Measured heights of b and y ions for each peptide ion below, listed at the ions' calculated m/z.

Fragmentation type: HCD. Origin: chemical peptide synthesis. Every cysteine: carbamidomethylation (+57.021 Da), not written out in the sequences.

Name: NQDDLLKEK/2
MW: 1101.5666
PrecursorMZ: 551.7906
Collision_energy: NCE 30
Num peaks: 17
147.113 17 y1
243.109 32 b2
276.155 22 y2
358.136 5 b3
373.226 1 y6²⁺
404.250 22 y3
430.740 8 y7²⁺
473.163 8 b4
494.769 20 y8²⁺
517.334 14 y4
586.247 4 b5
630.419 16 y5
699.331 4 b6
745.445 26 y6
860.472 100 y7
956.468 8 b8
988.531 5 y8

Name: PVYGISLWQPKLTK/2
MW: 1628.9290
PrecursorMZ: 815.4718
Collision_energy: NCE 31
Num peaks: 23
147.113 19 y1
197.128 86 b2
248.160 18 y2
360.192 30 b3
361.245 13 y3
417.213 66 b4
489.340 3 y4
530.297 28 b5
550.827 5 y9²⁺
586.392 100 y5
617.329 11 b6
635.880 8 y11²⁺
691.895 6 b12²⁺
714.451 11 y6
717.411 43 y12²⁺
900.530 42 y7
916.493 7 b8
1013.614 22 y8
1044.551 12 b9
1100.646 76 y9
1141.604 6 b10
1270.752 41 y11
1433.815 52 y12

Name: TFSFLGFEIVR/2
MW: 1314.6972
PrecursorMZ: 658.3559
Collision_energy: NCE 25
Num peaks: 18
175.119 6 y1
249.123 44 b2
274.187 3 y2
336.155 19 b3
387.271 3 y3
417.248 4 y7²⁺
483.224 8 b4
490.782 2 y8²⁺
516.314 8 y4
534.298 4 y9²⁺
596.308 9 b5
607.832 2 y10²⁺
653.329 2 b6
663.382 16 y5
720.404 100 y6
833.488 40 y7
980.556 20 y8
1067.588 83 y9

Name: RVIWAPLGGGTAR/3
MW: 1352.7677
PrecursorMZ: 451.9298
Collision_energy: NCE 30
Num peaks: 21
175.119 4 y1
246.156 1 y2
256.177 1 b2
278.174 2 b4²⁺
313.692 2 b5²⁺
347.204 1 y3
362.219 2 b6²⁺
364.706 19 y8²⁺
369.261 5 b3
400.225 1 y9²⁺
404.225 5 y4
461.247 13 y5
518.268 93 y6
555.340 16 b4
626.377 100 b5
631.352 30 y7
723.430 1 b6
728.405 20 y8
799.442 1 y9
836.514 2 b7
893.536 1 b8

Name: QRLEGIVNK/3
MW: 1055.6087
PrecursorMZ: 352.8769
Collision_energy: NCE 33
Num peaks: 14
143.087 1 b2²⁺
147.113 100 y1
180.616 2 y3²⁺
199.629 1 b3²⁺
261.156 56 y2
285.167 19 b2
360.224 37 y3
398.251 8 b3
473.308 3 y4
527.294 11 b4
530.330 7 y5
584.315 25 b5
697.399 2 b6
796.468 1 b7

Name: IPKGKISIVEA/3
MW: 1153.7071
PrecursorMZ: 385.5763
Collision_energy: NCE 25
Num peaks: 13
211.144 12 b2
219.098 12 y2
318.166 2 y3
339.239 5 b3
362.739 19 b7²⁺
419.281 64 b8²⁺
468.816 100 b9²⁺
521.319 15 y10²⁺
533.337 46 b10²⁺
637.440 6 b6
724.472 41 b7
837.556 15 b8
936.624 3 b9